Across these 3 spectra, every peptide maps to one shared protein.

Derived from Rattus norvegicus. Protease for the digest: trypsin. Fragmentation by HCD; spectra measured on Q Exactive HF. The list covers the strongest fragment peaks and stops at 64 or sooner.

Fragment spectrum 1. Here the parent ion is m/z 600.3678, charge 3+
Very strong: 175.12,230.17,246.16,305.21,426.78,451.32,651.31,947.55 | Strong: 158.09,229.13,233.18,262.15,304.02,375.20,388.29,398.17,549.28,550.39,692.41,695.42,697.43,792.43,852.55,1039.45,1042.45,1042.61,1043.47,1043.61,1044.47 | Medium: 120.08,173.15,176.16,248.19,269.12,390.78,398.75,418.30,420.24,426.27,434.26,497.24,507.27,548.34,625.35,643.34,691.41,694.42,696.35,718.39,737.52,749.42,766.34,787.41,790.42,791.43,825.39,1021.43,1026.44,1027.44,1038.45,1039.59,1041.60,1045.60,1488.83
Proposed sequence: [TMTpro]-K[TMTpro]DPGNEVK[TMTpro] - high
Matched peaks: 451.32 (y1) | 550.39 (y2) | 947.55 (y6) | 737.52 (b1) | 852.55 (b2) | 426.78 (b2^2) | 625.35 (b6^2) | 269.12 (internal-PGN) | 398.17 (internal-PGNE) | 497.24 (internal-PGNEV) | 305.21 (intact tag)

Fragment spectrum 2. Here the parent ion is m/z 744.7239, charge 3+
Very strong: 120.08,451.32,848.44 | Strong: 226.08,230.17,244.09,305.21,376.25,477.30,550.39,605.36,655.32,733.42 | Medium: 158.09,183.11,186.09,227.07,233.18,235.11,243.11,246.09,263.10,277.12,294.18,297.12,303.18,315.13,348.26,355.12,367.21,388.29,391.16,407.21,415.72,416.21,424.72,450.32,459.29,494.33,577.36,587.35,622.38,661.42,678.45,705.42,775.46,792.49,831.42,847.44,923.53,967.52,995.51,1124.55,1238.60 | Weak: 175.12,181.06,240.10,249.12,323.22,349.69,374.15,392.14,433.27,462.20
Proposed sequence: [TMTpro]-ATQQDFENAMNQVK[TMTpro] - high
Matched peaks: 451.32 (y1) | 550.39 (y2) | 678.45 (y3) | 792.49 (y4) | 923.53 (y5) | 376.25 (b1) | 477.30 (b2) | 605.36 (b3) | 733.42 (b4) | 848.44 (b5) | 995.51 (b6) | 1124.55 (b7) | 1238.60 (b8) | 661.42 (y3-NH3) | 775.46 (y4-NH3) | 459.29 (b2-H2O) | 587.35 (b3-H2O) | 831.42 (b5-NH3) | 348.26 (a1) | 577.36 (a3) | 705.42 (a4) | 967.52 (a6) | 158.09 (internal-NA-CO) | 186.09 (internal-NA) | 235.11 (internal-DF-CO) | 243.11 (internal-NQ) | 244.09 (internal-QD) | 246.09 (internal-MN) | 249.12 (internal-FE-CO) | 263.10 (internal-DF) | 277.12 (internal-FE) | 297.12 (internal-ENA-H2O) | 315.13 (internal-ENA) | 374.15 (internal-MNQ) | 391.16 (internal-QDF) | 392.14 (internal-DFE) | 462.20 (internal-FENA) | 120.08 (immonium F) | 305.21 (intact tag)

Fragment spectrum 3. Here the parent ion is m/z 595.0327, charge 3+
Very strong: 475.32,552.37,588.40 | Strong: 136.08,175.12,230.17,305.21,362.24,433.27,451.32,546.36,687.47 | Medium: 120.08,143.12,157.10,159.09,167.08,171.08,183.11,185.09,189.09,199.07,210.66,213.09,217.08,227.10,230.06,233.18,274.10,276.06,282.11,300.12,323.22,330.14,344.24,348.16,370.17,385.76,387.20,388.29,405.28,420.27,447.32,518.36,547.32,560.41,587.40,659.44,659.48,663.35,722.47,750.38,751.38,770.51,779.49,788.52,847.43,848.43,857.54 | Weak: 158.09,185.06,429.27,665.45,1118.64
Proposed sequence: [TMTpro]-GILVTSEGGITK[TMTpro] - high
Matched peaks: 451.32 (y1) | 552.37 (y2) | 665.45 (y3) | 722.47 (y4) | 779.49 (y5) | 362.24 (b1) | 475.32 (b2) | 588.40 (b3) | 687.47 (b4) | 788.52 (b5) | 1118.64 (b9) | 770.51 (b5-H2O) | 857.54 (b6-H2O) | 447.32 (a2) | 560.41 (a3) | 659.48 (a4) | 171.08 (internal-TS-H2O) | 189.09 (internal-TS) | 199.07 (internal-SE-H2O) | 217.08 (internal-SE) | 274.10 (internal-SEG) | 305.21 (intact tag)

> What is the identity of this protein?
Enoyl-CoA delta isomerase 2 (Eci2, Q5XIC0).

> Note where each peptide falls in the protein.
ATQQDFENAMNQVK (36-49), KDPGNEVK (53-60), GILVTSEGGITK (139-150).

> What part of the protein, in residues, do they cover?
covered=34; length=391 residues; coverage=9%